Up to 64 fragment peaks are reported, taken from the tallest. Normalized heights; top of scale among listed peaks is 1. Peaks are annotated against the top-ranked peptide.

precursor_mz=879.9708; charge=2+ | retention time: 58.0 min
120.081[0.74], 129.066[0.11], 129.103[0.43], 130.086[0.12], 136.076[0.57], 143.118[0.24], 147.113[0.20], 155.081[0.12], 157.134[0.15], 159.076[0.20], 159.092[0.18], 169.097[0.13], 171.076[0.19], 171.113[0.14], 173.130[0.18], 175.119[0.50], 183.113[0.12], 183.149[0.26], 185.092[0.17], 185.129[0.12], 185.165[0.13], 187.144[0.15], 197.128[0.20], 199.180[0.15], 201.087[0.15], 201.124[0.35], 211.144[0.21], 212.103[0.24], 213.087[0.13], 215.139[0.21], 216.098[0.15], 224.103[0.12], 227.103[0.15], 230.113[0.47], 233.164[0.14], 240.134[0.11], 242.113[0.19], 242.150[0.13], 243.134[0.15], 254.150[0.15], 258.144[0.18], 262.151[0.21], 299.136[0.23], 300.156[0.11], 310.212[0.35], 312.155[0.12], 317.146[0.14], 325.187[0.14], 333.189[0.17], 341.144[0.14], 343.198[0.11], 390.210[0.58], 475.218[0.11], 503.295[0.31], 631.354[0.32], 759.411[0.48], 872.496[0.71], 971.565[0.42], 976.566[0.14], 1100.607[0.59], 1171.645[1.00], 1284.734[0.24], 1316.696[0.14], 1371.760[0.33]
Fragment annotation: 129.07 -> int. GA; 143.12 -> int. LG-CO; 157.13 -> int. LA-CO; 159.08 -> b2; 171.11 -> int. LG; 173.13 -> int. SL-CO; 175.12 -> y1; 183.11 -> int. SL-H2O; 185.13 -> int. LA; 201.09 -> int. AE; 201.12 -> int. SL; 212.10 -> int. TQ-H2O; 216.10 -> int. QS; 230.11 -> int. TQ; 242.11 -> b3-H2O; 242.15 -> int. LQ; 262.15 -> y2; 299.14 -> int. STQ-H2O; 300.16 -> int. AEV; 317.15 -> int. STQ; 333.19 -> y3; 390.21 -> y4; 475.22 -> b5; 503.30 -> y5; 631.35 -> y6; 759.41 -> y7; 872.50 -> y8; 971.57 -> y9; 1100.61 -> y10; 1171.65 -> y11; 1284.73 -> y12; 1371.76 -> y13
Best hit: ASTQSLAEVLQQLGASR (confidence 99%)
PTMs: none
Calculated mass: 1757.9272 Da
Intensity explained: 59%
Bond coverage: 14 of 16
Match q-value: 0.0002
Precursor neutral mass: 1757.927 Da
Order taken from the database: A1-S2, T3-Q4

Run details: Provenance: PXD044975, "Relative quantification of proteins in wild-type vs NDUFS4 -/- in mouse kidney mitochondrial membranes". Source organism: Mus musculus. Sample conditions: material: kidney mitochondrial membranes; genotype: wild type; health: healthy; time: age 4-5 weeks. Digestion enzyme: trypsin. How were the spectra acquired? On Q Exactive HF, using HCD.